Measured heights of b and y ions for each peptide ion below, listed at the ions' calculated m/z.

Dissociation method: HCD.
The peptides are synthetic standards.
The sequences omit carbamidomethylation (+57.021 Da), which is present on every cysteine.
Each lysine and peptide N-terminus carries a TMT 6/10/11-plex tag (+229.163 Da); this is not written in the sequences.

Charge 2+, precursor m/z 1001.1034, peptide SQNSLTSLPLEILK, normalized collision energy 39
317.202(27) b_1
376.276(100) y_1
445.261(27) b_2
489.360(64) y_2
559.304(31) b_3
602.444(39) y_3
646.336(51) b_4
759.420(42) b_5
844.570(5) y_5
860.468(39) b_6
941.623(100) y_6
947.500(61) b_7
1054.707(12) y_7
1060.584(54) b_8
1141.739(13) y_8
1157.636(2) b_9
1242.787(15) y_9
1270.720(6) b_10
1355.871(5) y_10
1399.763(13) b_11
1442.903(4) y_11
1512.847(4) b_12
1556.946(2) y_12
1625.931(2) b_13

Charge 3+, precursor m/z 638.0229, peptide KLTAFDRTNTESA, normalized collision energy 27
177.087(64) y_2
294.218(43) b_1^2+
306.130(25) y_3
350.760(48) b_2^2+
401.284(84) b_3^2+
407.177(9) y_4
436.802(41) b_4^2+
510.336(18) b_5^2+
567.850(100) b_6^2+
587.428(9) b_1
645.900(18) b_7^2+
753.446(73) b_9^2+
778.369(48) y_7
803.969(32) b_10^2+
868.491(57) b_11^2+
912.007(14) b_12^2+
1040.464(14) y_9
1111.501(18) y_10
1212.549(11) y_11
1325.633(14) y_12

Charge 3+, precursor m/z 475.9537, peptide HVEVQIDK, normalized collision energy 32
184.118(2) b_1^2+
233.652(7) b_2^2+
246.155(2) y_2^2+
298.174(67) b_3^2+
302.697(2) y_3^2+
347.708(31) b_4^2+
367.229(38) b_1
376.276(53) y_1
411.737(25) b_5^2+
466.298(25) b_2
468.279(1) b_6^2+
491.303(100) y_2
595.340(84) b_3
604.387(72) y_3
694.409(41) b_4
732.445(16) y_4
822.467(18) b_5
831.514(3) y_5

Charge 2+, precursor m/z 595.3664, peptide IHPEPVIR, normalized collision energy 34
175.119(83) y_1
288.203(6) y_2
343.254(82) b_1
353.708(4) b_4^2+
402.234(12) b_5^2+
424.243(20) y_7^2+
451.768(19) b_6^2+
480.313(82) b_2
484.324(70) y_4
613.367(4) y_5
706.409(49) b_4
710.420(100) y_6
847.478(71) y_7
902.530(6) b_6

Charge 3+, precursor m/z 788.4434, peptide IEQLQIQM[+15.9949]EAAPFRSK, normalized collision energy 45
310.208(2) y_3^2+
343.254(40) b_1
376.276(21) y_1
383.742(1) y_4^2+
432.269(8) y_5^2+
463.308(32) y_2
467.787(5) y_6^2+
472.297(66) b_2
503.306(14) y_7^2+
567.827(4) y_8^2+
600.355(100) b_3
619.409(2) y_3
713.440(52) b_4
766.477(2) y_4
841.498(71) b_5
863.530(17) y_5
934.567(8) y_6
954.582(16) b_6
1005.604(18) y_7
1082.641(6) b_7
1134.647(8) y_8
1229.676(1) b_8
1429.756(2) b_10

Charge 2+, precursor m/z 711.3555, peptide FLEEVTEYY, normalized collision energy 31
182.081(18) y_1
345.145(35) y_2
377.239(3) b_1
490.323(9) b_2
619.365(28) b_3
748.408(95) b_4
847.476(62) b_5
948.524(39) b_6
1077.567(100) b_7
1240.630(9) b_8